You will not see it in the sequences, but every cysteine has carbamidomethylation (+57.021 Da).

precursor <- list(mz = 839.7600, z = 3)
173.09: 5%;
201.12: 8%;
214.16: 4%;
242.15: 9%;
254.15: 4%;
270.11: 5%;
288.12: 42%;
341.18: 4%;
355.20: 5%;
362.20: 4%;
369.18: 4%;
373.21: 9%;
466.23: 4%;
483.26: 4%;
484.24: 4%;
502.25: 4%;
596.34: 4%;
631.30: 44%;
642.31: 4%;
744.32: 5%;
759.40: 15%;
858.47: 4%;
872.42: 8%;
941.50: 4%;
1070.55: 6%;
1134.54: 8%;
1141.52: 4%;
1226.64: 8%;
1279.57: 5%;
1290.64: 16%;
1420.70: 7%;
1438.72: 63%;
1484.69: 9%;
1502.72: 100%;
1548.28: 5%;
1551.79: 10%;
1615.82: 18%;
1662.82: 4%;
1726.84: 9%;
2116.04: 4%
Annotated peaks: 1226.64: y10, 373.21: b4, 502.25: b5, 254.15: b3-H2O, 355.20: b4-H2O, 484.24: b5-H2O, 1502.72: b14-NH3, 270.11: int. GTE-H2O, 288.12: int. GTE
Candidate sequences:
1. TLGTEYRAQVGDLN[+0.9840]AYFLESLR (35%)
2. TLGTEYRAQVGDLNAYFLESLR[+0.9840] (15%)
Positional isomers that this scan does not fully resolve.
Precursor neutral mass: 2516.258 Da

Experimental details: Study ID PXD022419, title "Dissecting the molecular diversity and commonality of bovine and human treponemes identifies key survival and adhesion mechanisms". Conditions of this sample: organism: Treponema phagedenis; material: cell pellet. Proteolysis was carried out with trypsin. Analysis was carried out on Q Exactive.